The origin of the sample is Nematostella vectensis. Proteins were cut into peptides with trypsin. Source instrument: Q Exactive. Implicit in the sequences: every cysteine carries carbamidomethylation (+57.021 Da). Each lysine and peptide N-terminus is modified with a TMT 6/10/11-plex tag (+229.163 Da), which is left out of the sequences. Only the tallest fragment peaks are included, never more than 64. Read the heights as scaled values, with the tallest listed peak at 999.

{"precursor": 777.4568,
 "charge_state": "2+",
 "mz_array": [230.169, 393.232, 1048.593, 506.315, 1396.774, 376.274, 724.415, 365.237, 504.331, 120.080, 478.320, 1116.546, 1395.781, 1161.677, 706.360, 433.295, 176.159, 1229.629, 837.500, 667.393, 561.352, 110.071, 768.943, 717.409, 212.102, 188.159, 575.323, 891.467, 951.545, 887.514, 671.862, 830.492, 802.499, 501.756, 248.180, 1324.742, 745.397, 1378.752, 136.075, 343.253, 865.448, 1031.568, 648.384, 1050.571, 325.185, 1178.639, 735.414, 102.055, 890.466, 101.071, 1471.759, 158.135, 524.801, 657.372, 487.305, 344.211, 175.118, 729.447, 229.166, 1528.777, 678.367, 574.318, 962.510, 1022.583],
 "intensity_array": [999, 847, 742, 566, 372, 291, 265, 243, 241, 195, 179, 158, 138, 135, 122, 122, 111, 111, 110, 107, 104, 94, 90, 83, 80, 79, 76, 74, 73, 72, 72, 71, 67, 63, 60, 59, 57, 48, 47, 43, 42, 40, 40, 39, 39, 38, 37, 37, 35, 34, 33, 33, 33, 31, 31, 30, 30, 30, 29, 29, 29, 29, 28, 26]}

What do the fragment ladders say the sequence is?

The uncharged mass of the precursor at m/z 777.4568 (2+) is 1552.899 Da.

y fragments, read from the C-terminus, starting with one water and one proton (19.018):
y1 376.274: +357.256 = K(+229.16)
y2 504.331: +128.057 = Q
y3 667.393: +163.062 = Y
y4 724.415: +57.022 = G
y5 837.500: +113.085 = L/I
y6 951.545: +114.045 = N
y7 1048.593: +97.048 = P
y8 1161.677: +113.084 = L/I
Subtracting the last y ion from MH+: 392.23 = Y with the terminal +229.16

b series, N-terminal residue first, counted from a proton (1.007):
b1 393.232: +392.225 = Y with the terminal +229.16
b2 506.315: +113.083 = L/I
b4 717.409: +211.094 = possibly N + P
b5 830.492: +113.083 = L/I
b6 887.514: +57.022 = G
b7 1050.571: +163.057 = Y
b8 1178.639: +128.068 = Q
The whole peptide (MH+ - H2O) lies 357.26 above the last b ion, matching K(+229.16)

The matched peptide reads YLPNLGYQK and has a calculated mass of 1552.902 Da. The masses do not tell L from I, so that choice is not read from the ladders.

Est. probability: 0.99
Matched peaks:
230.169 → cleaved tag
393.232 → b1
1048.593 → y7
506.315 → b2
376.274 → y1
724.415 → y4
365.237 → a1
504.331 → y2
478.320 → a2
1161.677 → y8
837.500 → y5
667.393 → y3
768.943 → precursor-NH3^2
717.409 → b4
212.102 → internal-PN
951.545 → y6
887.514 → b6
830.492 → b5
802.499 → a5
136.075 → Imm-Y
1031.568 → y7-NH3
1050.571 → b7
325.185 → internal-LPN
1178.639 → b8
101.071 → Imm-Q
524.801 → y7^2
487.305 → y2-NH3
1022.583 → a7